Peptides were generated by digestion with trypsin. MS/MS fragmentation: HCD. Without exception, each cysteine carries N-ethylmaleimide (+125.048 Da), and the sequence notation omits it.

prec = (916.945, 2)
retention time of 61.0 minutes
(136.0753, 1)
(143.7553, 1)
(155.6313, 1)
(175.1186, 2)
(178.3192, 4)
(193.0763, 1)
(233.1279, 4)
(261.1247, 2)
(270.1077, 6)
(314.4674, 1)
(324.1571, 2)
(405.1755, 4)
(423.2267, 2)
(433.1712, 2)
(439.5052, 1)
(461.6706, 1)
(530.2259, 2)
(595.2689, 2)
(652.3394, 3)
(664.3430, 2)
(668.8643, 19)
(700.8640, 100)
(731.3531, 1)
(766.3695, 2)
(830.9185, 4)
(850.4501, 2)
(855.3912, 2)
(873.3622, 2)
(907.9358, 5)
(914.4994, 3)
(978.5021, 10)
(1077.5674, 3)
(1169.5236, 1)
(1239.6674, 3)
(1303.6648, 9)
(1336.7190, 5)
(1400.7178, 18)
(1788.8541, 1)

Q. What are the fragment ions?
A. 136.0753 [immonium Y] | 175.1186 [y1] | 233.1279 [int(PY-CO)] | 261.1247 [int(PY)] | 270.1077 [b3] | 324.1571 [int(PPE)] | 405.1755 [a4] | 433.1712 [b4] | 530.2259 [b5] | 652.3394 [y13²⁺] | 664.3430 [y6] | 668.8643 [y14-CH4SO²⁺] | 700.8640 [y14²⁺] | 830.9185 [y16²⁺] | 850.4501 [y8] | 855.3912 [b8] | 907.9358 [precursor-H2O²⁺] | 914.4994 [y10-CH4SO] | 978.5021 [y10] | 1077.5674 [y11] | 1239.6674 [y13-CH4SO] | 1303.6648 [y13] | 1336.7190 [y14-CH4SO] | 1400.7178 [y14]

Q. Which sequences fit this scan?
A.
1. GDPYPPEVGASVSAIM(ox)AR, probability 99%

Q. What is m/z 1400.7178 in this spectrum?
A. m/z 1400.7178 is assigned as y14, that is, the last 14 residues (PPEVGASVSAIMAR), charge 1+.

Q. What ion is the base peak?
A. The ion y14²⁺ gives the peak at m/z 700.8640; it corresponds to the last 14 residues (PPEVGASVSAIMAR), charge 2+.

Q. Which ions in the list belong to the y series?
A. y1, y6, y8, y10, y11, y13, y14 and y16.